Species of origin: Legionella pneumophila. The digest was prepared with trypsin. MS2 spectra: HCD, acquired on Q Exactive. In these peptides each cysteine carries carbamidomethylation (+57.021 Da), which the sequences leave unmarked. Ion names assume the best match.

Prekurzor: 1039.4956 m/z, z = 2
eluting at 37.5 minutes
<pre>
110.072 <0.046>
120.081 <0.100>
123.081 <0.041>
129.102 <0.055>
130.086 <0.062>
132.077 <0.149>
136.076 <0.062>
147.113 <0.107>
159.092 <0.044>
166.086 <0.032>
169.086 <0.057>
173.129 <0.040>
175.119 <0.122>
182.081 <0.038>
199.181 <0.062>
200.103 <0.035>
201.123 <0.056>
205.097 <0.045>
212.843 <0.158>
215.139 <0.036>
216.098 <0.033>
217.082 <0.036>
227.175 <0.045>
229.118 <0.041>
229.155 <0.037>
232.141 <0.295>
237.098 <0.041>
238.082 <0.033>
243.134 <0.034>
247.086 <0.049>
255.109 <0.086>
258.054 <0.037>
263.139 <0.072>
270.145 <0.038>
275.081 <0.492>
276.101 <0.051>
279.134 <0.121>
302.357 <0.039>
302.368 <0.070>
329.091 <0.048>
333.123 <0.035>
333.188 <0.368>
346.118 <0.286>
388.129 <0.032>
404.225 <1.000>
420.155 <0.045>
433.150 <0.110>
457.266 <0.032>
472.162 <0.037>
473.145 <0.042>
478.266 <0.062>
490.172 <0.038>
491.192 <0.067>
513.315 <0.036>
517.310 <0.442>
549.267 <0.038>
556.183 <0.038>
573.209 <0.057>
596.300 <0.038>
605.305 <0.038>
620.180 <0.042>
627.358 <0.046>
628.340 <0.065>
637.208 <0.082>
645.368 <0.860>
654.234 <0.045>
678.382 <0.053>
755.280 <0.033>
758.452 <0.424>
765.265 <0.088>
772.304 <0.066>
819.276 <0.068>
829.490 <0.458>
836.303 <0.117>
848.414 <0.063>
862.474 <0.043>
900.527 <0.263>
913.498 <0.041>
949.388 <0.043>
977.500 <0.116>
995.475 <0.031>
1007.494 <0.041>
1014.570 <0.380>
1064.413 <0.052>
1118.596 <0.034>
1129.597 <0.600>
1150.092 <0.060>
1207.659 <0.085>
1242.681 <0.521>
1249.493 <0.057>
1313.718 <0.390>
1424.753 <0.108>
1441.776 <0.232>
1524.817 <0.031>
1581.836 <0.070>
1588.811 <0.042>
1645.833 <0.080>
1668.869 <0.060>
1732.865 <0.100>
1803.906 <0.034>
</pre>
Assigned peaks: 175.119: y1; 232.141: y2; 333.188: y3; 404.225: y4; 517.310: y5; 645.368: y6; 758.452: y7; 829.490: y8; 900.527: y9; 1014.570: y10; 1129.597: y11; 1242.681: y12; 1313.718: y13; 1441.776: y14; 1588.811: y15; 1645.833: y16; 1732.865: y17; 1803.906: y18; 275.081: b2; 346.118: b3; 433.150: b4; 490.172: b5; 637.208: b6; 765.265: b7; 836.303: b8; 949.388: b9; 1064.413: b10; 1249.493: b12; 627.358: y6-H2O; 628.340: y6-NH3; 1424.753: y14-NH3; 1524.817: y15-CH4SO; 1581.836: y16-CH4SO; 1668.869: y17-CH4SO; 258.054: b2-NH3; 329.091: b3-NH3; 472.162: b5-H2O; 473.145: b5-NH3; 573.209: b6-CH4SO; 620.180: b6-NH3; 772.304: b8-CH4SO; 819.276: b8-NH3; 247.086: a2; 1007.494: p-CH4SO++; 200.103: int. QA; 201.123: int. LD-CO; 216.098: int. ASG; 229.118: int. LD; 276.101: int. M(ox)Q; 333.123: int. GM(ox)Q; 420.155: int. SGM(ox)Q
Putative IDs:
  NCASGM(ox)QALDNAAIQIATGR - 0.99
Calculated monoisotopic mass: 2076.9681 Da | Explained intensity: 77% | Bond coverage: 18 of 19 | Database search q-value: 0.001 | Residues the ladder does not order: N1-C2